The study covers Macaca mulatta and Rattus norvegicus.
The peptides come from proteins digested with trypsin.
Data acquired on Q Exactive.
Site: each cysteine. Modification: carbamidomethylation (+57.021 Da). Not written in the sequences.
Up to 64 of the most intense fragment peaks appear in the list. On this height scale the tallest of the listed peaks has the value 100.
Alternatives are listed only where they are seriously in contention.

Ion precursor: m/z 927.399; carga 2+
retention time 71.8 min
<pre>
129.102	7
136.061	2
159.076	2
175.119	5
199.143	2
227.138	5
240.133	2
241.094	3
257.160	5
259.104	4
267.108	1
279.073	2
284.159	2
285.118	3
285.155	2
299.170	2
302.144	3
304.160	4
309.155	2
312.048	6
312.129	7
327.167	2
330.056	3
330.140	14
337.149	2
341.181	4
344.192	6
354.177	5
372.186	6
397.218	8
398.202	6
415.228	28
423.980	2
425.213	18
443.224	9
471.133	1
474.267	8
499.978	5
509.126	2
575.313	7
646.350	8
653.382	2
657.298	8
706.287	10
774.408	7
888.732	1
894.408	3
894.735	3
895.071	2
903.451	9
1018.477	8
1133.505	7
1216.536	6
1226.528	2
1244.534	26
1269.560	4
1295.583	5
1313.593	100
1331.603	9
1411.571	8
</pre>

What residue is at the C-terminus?
The residue is arginine (R).

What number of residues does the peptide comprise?
A total of 18 residues.

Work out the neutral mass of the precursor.
The calculation (m/z − 1.00728) × 2 returns 1852.783 Da.

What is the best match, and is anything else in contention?
ASGGGIPT[Phospho]DDEQATGLER
Probability: 0.99
Next best: none

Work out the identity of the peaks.
175.12 → y(1)
304.16 → y(2)
474.27 → y(4)
575.31 → y(5)
646.35 → y(6)
774.41 → y(7)
903.45 → y(8)
1018.48 → y(9)
1133.51 → y(10)
1411.57 → y(12)
706.29 → y(12) 2+
159.08 → b(2)
330.14 → b(5)
443.22 → b(6)
1216.54 → y(11)-H3PO4
1313.59 → y(12)-H3PO4
657.30 → y(12)-H3PO4 2+
312.13 → b(5)-H2O
425.21 → b(6)-H2O
302.14 → a(5)
415.23 → a(6)
259.10 → SGGG internal
279.07 → PT[Phospho] internal
285.16 → GGGI internal
509.13 → PT[Phospho]DD internal

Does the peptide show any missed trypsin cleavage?
No missed sites.